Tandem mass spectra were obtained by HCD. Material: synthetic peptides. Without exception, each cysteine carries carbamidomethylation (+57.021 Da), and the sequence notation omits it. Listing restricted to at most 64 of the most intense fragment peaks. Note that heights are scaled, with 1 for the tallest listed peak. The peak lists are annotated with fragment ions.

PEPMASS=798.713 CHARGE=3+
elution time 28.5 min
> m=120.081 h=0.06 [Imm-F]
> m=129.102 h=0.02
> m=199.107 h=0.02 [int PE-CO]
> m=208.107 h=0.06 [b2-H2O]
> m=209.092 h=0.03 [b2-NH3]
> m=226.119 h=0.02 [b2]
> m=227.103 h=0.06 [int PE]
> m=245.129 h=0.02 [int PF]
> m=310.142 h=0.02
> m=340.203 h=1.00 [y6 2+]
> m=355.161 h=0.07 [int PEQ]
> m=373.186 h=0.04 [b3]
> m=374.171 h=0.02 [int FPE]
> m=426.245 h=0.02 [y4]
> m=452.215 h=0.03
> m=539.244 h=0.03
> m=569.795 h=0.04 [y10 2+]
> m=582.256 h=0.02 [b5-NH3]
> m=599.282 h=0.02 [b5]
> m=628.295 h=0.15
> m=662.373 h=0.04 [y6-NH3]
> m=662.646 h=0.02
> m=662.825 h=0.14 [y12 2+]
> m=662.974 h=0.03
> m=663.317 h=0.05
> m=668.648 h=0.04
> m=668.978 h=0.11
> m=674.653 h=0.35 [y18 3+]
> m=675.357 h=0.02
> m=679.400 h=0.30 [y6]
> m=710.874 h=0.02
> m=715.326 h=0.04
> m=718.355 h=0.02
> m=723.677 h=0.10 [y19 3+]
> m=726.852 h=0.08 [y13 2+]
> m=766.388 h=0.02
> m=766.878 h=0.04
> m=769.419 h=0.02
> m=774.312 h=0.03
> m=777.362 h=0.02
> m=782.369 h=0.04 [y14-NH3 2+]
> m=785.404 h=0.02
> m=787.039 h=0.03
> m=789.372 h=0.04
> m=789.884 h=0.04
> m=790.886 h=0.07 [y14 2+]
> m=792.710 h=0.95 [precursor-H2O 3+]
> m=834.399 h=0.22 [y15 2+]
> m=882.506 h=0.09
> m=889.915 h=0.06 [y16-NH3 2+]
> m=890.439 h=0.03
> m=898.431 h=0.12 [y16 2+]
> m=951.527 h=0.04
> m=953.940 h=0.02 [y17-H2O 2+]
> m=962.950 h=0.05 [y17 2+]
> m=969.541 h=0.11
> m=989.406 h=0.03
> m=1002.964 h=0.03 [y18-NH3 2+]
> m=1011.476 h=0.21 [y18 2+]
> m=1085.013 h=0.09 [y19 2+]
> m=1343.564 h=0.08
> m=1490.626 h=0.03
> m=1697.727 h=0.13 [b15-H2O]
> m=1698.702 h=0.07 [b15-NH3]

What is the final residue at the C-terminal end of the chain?
It is arginine (R).

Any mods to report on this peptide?
No modification to report.

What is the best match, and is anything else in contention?
QPFPEQSQQGECAIDPRGPPR
Posterior probability: 99%